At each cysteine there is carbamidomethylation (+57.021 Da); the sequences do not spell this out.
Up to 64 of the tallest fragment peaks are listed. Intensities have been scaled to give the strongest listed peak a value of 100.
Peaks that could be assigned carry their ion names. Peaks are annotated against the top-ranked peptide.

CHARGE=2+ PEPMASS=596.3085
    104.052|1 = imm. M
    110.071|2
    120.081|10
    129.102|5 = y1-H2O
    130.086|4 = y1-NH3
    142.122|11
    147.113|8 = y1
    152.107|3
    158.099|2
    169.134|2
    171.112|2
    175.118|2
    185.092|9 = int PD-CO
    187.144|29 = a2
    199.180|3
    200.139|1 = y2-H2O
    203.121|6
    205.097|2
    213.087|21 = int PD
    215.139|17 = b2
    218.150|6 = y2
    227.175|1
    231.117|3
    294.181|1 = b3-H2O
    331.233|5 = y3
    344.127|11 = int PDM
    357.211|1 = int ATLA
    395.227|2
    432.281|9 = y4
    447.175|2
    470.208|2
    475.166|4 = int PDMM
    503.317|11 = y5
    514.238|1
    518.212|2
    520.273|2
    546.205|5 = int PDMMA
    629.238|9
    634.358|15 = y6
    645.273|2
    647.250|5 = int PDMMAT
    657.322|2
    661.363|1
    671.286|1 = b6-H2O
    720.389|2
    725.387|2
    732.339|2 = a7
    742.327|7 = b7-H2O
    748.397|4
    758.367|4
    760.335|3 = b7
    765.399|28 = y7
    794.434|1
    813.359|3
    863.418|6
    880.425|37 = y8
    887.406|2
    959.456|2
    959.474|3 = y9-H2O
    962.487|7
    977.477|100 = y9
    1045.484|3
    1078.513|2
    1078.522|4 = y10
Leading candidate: ITPDMMATLAK - near certain
Modifications: none
Molecular formula: C51H90N12O16S2
Calculated mass: 1190.6039 Da
Precursor mass error: -1.2 ppm
Bond coverage: 10 of 10
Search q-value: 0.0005
Order not shown by the fragments: none

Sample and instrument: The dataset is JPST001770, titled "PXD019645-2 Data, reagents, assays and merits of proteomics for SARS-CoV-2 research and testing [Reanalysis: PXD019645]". The protease here was trypsin. Data acquired on Orbitrap Fusion Lumos.